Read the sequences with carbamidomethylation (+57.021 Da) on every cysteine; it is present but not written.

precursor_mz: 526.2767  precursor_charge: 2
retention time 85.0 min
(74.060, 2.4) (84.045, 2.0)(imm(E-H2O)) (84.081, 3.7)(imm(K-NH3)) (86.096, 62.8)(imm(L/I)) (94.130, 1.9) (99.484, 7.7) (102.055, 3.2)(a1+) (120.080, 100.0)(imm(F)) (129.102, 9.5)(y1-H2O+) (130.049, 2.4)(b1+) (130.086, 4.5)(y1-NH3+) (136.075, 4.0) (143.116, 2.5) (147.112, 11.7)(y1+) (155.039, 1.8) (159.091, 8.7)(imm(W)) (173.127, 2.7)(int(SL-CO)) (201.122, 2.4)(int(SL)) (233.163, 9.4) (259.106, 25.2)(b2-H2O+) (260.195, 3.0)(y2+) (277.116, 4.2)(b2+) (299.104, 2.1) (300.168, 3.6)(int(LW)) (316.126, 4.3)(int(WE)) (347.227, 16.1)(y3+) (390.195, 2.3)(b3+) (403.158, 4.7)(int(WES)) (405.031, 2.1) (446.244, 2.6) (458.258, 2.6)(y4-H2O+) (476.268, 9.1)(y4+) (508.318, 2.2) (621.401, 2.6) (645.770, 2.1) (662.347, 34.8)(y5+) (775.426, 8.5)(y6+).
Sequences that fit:
1. [Acetyl]-SFLWESLK - 99%
Modified residues: acetylation on the N-terminus | Elemental formula: C51H74N10O14 | Precursor error: +0.2 ppm | Source protein: Uncharacterized protein (PHATRDRAFT_bd1435, B7S4B4) | Position in protein: 2-9 | Observed mass: 1050.539 Da | Residues whose order the peaks leave open: none

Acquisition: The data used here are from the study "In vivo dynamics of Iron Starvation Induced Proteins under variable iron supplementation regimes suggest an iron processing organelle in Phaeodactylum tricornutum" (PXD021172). Sample species: Phaeodactylum tricornutum. Recorded for this sample: material: cells. Proteolytic enzyme: trypsin. These spectra were measured on Q Exactive Plus.